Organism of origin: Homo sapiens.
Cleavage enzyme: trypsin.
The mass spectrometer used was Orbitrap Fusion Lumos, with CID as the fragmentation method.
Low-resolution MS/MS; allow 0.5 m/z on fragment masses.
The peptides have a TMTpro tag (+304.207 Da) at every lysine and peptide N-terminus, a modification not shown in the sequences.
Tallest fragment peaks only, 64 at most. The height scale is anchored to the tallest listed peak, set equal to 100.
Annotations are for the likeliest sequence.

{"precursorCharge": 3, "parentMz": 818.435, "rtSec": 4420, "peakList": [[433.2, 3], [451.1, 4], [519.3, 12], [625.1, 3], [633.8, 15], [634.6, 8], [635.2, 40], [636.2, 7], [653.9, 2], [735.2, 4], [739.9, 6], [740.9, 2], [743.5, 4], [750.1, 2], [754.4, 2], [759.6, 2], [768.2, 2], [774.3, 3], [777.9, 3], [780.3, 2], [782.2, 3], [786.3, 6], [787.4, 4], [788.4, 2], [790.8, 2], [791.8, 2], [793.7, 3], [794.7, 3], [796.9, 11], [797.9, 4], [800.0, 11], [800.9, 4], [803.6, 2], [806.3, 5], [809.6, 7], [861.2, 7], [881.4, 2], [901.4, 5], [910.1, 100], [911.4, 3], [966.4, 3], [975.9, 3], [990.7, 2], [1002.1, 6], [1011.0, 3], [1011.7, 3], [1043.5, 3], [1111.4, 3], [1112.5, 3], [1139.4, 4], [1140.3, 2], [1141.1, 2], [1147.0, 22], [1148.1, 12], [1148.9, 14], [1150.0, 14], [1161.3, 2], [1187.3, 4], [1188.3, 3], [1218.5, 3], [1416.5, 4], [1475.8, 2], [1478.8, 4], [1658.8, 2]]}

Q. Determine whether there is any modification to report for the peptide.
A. Nope.

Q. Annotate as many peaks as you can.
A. 451.1 [y1 +K], 881.4 [y5], 519.3 [y6++ +R], 633.8 [y8++ +ND], 1478.8 [y10 +PD], 739.9 [y10++], 796.9 [y11++ +N], 1011.0 [y15++], 1187.3 [b8], 1416.5 [b10 +ND], 966.4 [b14++], 635.2 [y3 or b3], 910.1 [y13++ or b13++], 1188.3 [b8 13C]

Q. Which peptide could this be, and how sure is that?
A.
1. QSDPENPDNDRFVLAK - high